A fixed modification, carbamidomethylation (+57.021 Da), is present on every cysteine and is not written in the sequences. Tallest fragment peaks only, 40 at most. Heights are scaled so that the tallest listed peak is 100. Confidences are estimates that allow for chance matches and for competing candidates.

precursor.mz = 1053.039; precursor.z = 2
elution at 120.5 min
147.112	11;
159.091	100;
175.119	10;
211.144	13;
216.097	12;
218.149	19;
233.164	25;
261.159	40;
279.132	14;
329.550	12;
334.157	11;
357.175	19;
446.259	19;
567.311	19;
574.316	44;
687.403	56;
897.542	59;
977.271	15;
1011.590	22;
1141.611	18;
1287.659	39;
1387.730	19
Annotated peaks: y(1) +K at 147.112 | y(2) +A at 218.149 | y(4) +DI at 446.259 | y(5) +Q at 574.316 | y(6) +L at 687.403 | y(8) +PI at 897.542 | y(9) +N at 1011.590 | y(11) +M(+15.99)E at 1287.659 | b(2) +IF at 261.159 | a(2) at 233.164 | internal PI at 211.144 | internal SGA at 216.097 | internal FW at 334.157 | internal LQD at 357.175 | internal PILQD at 567.311 | W immonium at 159.091
Proposed peptide: IFWGSGAVM(+15.99)ENPILQDIAK (prob. 99%)
Modifications: oxidation on M9
Monoisotopic mass: 2104.0663 Da
Bond coverage: 9 of 18
Precursor neutral mass: 2104.063 Da

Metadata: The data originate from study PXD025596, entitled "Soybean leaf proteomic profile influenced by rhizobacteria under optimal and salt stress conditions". Sampled organism(s): Glycine max. Soybean seeds were inoculated with the rhizobacteria Rhizobium sp. SL42, Hydrogenophaga sp. SL48, or both, with or without Bradyrhizobium japonicum, and grown under optimal or 150 mM NaCl conditions. Leaf proteomes were compared between inoculated and control plants to study growth promotion and salt stress responses. Recorded for this sample: material: leaf; setting: growth chamber, vermiculite; time: 28 days after planting. Digestion was done with trypsin. Source instrument: Q Exactive HF.